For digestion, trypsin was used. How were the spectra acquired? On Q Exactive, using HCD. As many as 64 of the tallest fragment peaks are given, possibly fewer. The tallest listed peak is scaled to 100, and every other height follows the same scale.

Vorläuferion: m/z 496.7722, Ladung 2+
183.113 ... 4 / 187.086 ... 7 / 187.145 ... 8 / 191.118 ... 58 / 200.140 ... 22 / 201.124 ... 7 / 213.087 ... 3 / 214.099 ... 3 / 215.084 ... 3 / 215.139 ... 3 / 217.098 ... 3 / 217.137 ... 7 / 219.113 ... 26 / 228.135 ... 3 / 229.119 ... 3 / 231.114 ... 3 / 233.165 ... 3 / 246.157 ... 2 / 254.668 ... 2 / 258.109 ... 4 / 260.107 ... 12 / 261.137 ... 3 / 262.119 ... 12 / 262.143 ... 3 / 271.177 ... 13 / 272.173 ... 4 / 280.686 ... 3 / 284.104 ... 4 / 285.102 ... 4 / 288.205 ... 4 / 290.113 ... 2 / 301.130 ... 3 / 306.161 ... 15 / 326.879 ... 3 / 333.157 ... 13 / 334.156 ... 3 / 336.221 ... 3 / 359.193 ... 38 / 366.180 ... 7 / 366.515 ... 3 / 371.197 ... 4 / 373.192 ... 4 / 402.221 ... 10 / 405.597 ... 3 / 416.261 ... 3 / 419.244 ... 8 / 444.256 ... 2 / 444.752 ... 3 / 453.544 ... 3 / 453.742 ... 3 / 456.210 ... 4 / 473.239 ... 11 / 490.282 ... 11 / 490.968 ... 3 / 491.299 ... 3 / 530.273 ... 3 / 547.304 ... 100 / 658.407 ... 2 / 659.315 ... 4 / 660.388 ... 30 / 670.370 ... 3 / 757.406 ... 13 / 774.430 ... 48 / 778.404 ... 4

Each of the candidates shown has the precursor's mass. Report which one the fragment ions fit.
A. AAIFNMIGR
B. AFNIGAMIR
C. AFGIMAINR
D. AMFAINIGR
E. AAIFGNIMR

B, that is, AFNIGAMIR. b and y ions with a match: 0 for A, 8 for B, 2 for C, 0 for D and 2 for E.

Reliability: 0.99
Fragment ions: 191.118 (a2), 200.140 (NI-CO internal), 219.113 (b2), 228.135 (NI internal), 260.107 (GAM internal), 262.119 (FN internal), 271.177 (y2-NH3), 288.205 (y2), 333.157 (b3), 373.192 (IGAM internal), 402.221 (y3-NH3), 419.244 (y3), 490.282 (y4), 530.273 (y5-NH3), 547.304 (y5), 660.388 (y6), 757.406 (y7-NH3), 774.430 (y7)